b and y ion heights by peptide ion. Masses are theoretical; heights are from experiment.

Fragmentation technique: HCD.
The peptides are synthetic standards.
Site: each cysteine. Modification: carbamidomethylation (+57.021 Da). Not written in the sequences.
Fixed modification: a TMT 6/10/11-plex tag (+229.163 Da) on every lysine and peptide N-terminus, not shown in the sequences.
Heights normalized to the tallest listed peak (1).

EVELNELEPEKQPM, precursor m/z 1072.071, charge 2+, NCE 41
150.058 | 0.04 <y(1)+>
247.111 | 0.09 <y(2)+>
359.213 | 1.00 <b(1)+>
458.281 | 0.43 <b(2)+>
587.324 | 0.88 <b(3)+>
700.408 | 0.27 <b(4)+>
732.428 | 0.10 <y(4)+>
814.451 | 0.27 <b(5)+>
861.470 | 0.02 <y(5)+>
884.990 | 0.06 <b(11)++>
943.493 | 0.37 <b(6)+>
958.523 | 0.20 <y(6)+>
1056.578 | 0.14 <b(7)+>
1087.566 | 0.03 <y(7)+>
1185.620 | 0.14 <b(8)+>
1411.715 | 0.01 <b(10)+>

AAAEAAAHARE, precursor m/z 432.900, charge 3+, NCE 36
256.632 | 0.40 <y(4)++>
292.151 | 0.13 <y(5)++>
301.207 | 0.06 <b(1)+>
304.162 | 0.10 <y(2)+>
327.670 | 0.06 <y(6)++>
363.188 | 0.11 <y(7)++>
372.244 | 0.32 <b(2)+>
375.199 | 0.34 <y(3)+>
443.282 | 0.63 <b(3)+>
512.258 | 0.45 <y(4)+>
572.324 | 1.00 <b(4)+>
583.295 | 0.44 <y(5)+>
643.361 | 0.58 <b(5)+>
654.332 | 0.24 <y(6)+>
714.398 | 0.21 <b(6)+>
725.369 | 0.21 <y(7)+>
785.435 | 0.08 <b(7)+>

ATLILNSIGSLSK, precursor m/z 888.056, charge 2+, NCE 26
301.207 | 0.39 <b(1)+>
376.276 | 0.37 <y(1)+>
402.255 | 0.28 <b(2)+>
463.308 | 0.54 <y(2)+>
515.339 | 0.59 <b(3)+>
576.392 | 0.15 <y(3)+>
628.423 | 1.00 <b(4)+>
663.424 | 0.22 <y(4)+>
720.445 | 0.95 <y(5)+>
737.956 | 0.02 <y(12)++>
741.507 | 0.75 <b(5)+>
833.529 | 0.33 <y(6)+>
855.550 | 0.43 <b(6)+>
920.561 | 0.40 <y(7)+>
942.582 | 0.33 <b(7)+>
1034.604 | 0.65 <y(8)+>
1055.666 | 0.39 <b(8)+>
1112.688 | 0.15 <b(9)+>
1147.688 | 0.73 <y(9)+>
1199.720 | 0.12 <b(10)+>
1260.772 | 0.29 <y(10)+>
1312.804 | 0.14 <b(11)+>
1373.857 | 0.13 <y(11)+>
1399.836 | 0.13 <b(12)+>